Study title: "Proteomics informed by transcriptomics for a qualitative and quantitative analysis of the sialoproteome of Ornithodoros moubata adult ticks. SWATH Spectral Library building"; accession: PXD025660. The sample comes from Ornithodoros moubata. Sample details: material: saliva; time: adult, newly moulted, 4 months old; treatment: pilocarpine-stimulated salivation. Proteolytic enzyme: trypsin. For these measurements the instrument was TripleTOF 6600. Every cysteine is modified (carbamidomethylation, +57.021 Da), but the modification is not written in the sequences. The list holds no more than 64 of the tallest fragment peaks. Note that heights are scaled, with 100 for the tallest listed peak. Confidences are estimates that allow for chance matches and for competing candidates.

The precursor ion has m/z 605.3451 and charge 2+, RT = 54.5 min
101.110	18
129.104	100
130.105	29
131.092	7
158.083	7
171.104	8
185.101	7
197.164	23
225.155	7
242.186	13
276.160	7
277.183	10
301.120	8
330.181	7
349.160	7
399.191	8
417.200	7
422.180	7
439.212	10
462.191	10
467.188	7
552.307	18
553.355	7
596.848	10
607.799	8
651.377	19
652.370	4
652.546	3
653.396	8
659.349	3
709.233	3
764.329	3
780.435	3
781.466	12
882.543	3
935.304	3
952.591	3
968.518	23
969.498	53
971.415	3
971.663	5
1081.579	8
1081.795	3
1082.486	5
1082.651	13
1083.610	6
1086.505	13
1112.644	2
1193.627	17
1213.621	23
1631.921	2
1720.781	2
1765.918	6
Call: KISTEVIYTR
Posterior probability: 99%
Formula: C54H92N14O17; Calculated mass: 1208.6765 Da; Intensity explained: 24%; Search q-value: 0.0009; From protein: Vitellogenin-1 (A0A1Z5LIL2); Residues: 696-705; Protein's organism: Ornithodoros moubata; Measured neutral mass: 1208.676 Da; Order not shown by the fragments: S3-T4, T9-R10
Peak identities: y_8 968.518 | y_5 651.377 | a_1 101.110 | y_4 552.307 | b_2 242.186 | y_3 439.212 | precursor-NH3++ 596.848 | y_9 1081.579 | b_2-NH3 225.155 | y_2 276.160 | internal-STEV 417.200 | y_5 isotope 652.370 | y_6 780.435